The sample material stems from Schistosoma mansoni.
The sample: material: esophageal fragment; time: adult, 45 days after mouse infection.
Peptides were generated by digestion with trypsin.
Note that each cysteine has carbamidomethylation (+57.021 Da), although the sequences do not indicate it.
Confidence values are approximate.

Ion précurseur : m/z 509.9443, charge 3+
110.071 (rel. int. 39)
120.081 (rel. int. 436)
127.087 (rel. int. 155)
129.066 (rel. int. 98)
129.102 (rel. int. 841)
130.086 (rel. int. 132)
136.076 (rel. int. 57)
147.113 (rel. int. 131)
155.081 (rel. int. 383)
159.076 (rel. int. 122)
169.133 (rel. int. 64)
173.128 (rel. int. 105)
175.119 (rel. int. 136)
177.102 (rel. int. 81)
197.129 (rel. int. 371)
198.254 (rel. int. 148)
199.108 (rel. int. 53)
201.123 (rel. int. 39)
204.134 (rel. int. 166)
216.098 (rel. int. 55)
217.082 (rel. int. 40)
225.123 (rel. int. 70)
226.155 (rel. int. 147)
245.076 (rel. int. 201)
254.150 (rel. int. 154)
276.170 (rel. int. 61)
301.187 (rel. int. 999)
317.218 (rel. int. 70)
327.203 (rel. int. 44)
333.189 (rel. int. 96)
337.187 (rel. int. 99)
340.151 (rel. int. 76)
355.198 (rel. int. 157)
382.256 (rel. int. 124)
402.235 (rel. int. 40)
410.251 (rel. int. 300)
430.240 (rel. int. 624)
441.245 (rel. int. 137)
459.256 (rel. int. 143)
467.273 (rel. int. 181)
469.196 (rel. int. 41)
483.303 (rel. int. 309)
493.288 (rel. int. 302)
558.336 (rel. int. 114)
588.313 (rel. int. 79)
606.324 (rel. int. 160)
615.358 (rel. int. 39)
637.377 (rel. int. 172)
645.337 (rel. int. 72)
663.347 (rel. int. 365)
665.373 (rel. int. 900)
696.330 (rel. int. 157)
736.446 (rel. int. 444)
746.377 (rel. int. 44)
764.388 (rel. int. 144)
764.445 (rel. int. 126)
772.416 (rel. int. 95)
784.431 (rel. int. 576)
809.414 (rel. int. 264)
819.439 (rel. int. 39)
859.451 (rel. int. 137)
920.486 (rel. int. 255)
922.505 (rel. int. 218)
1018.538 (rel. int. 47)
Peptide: RGPVTPGVTGFGTPGK
Estimated probability: 0.90
Modified residues: none
Chemical formula: C68H110N20O20
Calculated mass: 1526.8205 Da
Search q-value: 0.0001
Source protein: Putative 40s ribosomal protein S10 (G4VIL3)
Residues: 123-138
Organism: Schistosoma mansoni
Order taken from the database: R1-V4, T5-P6
Peaks accounted for:
120.08 → imm(F)
127.09 → int GP-CO
129.10 → y1-H2O
130.09 → y1-NH3
147.11 → y1
155.08 → int GP
159.08 → int TG
169.13 → int PV-CO
173.13 → int VT-CO
197.13 → int PV
199.11 → int TP
201.12 → int VT
204.13 → y2
254.15 → int GPV
301.19 → y3
333.19 → b7 2+
355.20 → int GPVT
382.26 → a4
402.24 → y4
410.25 → b4
441.25 → y5-H2O
459.26 → y5
493.29 → b5-H2O
588.31 → y6-H2O
606.32 → y6
637.38 → a7
645.34 → y7-H2O
663.35 → y7
665.37 → b7
736.45 → a8
746.38 → y8-H2O
764.39 → y8
764.45 → b8
920.49 → y10
922.51 → b10